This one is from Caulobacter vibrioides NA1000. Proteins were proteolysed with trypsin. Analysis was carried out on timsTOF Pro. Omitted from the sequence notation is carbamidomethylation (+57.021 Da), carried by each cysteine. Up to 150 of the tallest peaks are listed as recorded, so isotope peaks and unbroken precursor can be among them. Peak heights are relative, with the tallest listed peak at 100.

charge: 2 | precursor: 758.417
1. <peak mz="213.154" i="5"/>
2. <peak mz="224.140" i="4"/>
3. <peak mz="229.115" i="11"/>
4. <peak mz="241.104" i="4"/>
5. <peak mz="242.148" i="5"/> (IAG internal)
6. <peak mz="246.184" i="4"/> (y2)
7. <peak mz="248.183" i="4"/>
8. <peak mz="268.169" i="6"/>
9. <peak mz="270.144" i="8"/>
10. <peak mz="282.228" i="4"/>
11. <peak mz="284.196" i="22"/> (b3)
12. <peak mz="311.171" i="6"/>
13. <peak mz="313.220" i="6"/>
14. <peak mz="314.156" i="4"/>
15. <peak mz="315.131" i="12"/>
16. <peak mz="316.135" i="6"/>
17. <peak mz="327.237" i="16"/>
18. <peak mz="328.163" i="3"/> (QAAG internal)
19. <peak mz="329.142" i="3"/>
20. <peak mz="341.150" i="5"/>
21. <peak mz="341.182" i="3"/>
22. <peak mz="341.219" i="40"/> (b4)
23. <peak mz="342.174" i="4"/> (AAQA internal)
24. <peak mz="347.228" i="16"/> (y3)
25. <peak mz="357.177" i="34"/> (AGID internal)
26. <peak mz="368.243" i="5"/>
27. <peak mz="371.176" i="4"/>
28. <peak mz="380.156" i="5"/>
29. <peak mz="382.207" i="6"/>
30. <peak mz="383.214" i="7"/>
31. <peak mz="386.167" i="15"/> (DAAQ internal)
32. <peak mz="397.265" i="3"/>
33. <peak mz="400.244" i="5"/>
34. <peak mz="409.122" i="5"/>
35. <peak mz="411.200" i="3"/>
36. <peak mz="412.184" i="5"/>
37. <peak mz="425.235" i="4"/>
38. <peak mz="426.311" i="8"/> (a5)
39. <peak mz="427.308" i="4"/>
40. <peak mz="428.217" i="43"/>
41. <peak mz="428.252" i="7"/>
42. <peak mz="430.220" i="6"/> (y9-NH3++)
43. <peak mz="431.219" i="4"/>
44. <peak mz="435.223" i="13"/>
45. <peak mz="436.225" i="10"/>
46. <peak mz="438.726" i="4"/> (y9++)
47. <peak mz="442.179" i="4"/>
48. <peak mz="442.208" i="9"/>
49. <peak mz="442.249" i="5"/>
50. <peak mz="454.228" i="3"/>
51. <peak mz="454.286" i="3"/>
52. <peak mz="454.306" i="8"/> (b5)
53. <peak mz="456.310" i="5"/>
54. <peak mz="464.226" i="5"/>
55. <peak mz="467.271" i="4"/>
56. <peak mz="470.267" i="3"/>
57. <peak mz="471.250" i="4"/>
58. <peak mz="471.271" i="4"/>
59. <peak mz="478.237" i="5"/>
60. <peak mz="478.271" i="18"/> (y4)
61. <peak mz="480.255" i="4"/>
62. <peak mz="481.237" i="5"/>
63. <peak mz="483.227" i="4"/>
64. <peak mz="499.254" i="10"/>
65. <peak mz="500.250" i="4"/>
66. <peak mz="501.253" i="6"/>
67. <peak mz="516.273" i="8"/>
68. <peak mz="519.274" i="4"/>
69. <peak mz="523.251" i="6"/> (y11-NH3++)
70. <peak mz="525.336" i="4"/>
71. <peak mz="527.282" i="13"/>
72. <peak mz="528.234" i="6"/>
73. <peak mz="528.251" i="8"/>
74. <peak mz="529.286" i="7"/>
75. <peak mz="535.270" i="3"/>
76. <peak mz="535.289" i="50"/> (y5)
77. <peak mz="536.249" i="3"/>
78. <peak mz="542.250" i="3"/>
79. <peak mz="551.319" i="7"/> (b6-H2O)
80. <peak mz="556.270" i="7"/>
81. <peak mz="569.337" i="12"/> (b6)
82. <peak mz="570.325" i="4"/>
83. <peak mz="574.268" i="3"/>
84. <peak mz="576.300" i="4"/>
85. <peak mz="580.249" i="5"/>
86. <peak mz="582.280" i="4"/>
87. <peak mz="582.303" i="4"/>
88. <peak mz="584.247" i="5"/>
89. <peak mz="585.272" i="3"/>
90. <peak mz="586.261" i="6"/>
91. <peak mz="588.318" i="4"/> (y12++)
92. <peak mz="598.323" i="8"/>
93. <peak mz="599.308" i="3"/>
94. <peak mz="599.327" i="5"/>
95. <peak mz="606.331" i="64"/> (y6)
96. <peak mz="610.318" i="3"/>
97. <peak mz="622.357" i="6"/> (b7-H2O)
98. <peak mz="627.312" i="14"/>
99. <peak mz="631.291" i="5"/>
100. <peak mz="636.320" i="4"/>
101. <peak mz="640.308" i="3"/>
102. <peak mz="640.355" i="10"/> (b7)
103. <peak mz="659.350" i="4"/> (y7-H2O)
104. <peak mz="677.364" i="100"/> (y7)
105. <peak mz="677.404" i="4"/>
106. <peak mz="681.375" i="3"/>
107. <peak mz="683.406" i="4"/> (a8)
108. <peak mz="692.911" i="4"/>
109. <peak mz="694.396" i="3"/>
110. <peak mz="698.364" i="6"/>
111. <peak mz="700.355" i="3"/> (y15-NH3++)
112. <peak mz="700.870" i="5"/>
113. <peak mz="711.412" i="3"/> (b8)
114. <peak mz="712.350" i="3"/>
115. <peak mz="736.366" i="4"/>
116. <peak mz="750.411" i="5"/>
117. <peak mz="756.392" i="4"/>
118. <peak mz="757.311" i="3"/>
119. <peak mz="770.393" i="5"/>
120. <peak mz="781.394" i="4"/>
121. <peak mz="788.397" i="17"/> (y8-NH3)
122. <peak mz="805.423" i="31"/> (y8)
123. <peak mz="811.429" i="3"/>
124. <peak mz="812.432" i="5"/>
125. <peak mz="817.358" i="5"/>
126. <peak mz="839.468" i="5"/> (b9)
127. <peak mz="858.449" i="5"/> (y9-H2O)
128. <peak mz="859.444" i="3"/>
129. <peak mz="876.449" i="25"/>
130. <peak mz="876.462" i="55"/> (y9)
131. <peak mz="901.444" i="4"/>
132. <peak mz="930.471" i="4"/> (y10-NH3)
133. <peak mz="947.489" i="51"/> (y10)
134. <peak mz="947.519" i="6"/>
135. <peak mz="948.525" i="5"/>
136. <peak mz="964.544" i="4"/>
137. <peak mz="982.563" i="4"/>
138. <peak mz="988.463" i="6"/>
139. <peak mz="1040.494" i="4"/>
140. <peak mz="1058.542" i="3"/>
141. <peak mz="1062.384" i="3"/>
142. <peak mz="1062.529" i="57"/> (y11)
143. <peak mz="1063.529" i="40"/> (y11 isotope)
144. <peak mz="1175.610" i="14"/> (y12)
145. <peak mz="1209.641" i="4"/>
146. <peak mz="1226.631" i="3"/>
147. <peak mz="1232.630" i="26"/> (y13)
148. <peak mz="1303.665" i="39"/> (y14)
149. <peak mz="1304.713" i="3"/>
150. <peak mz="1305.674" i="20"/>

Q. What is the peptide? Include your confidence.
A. VIAGIDAAQAAGMTVK, probability 0.99

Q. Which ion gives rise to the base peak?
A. Peak at m/z 677.364, assigned y7: the last 7 residues (AAGMTVK), charge 1+.